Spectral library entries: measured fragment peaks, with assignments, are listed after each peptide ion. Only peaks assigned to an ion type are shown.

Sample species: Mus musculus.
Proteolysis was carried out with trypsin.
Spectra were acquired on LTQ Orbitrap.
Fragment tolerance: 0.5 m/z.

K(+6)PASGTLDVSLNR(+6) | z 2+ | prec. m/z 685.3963
278.16	174	y(2)-NH3
285.20	171	b(3)-H2O
495.36	158	y(4)
577.17	193	y(5)-NH3
594.26	999	y(5)
595.22	194	y(5) M+1
618.16	879	y(12)++
776.29	347	b(8)
777.42	152	b(8) M+1
822.32	294	y(7)
980.60	351	y(9)
1067.52	801	y(10)
1138.43	540	y(11)
1235.60	331	y(12)
Estimated probability: 0.99

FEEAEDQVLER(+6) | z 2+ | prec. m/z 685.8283
249.04	168	a(2)
259.07	68	b(2)-H2O
277.20	364	b(2)
310.20	284	y(2)
406.18	160	b(3)
423.46	749	y(3)
459.34	84	b(4)-H2O
477.30	202	b(4)
522.48	315	y(4)
523.40	52	y(4) M+1
588.17	55	b(5)-H2O
606.18	97	b(5)
650.51	372	y(5)
677.10	443	precursor-H2O++
721.27	103	b(6)
765.63	615	y(6)
766.61	49	y(6) M+1
831.36	71	b(7)-H2O
849.35	143	b(7)
894.41	999	y(7)
895.49	103	y(7) M+1
948.37	283	b(8)
965.52	823	y(8)
966.62	168	y(8) M+1
1061.57	342	b(9)
1094.62	912	y(9)
1095.73	159	y(9) M+1
1190.52	221	b(10)
Estimated probability: 0.99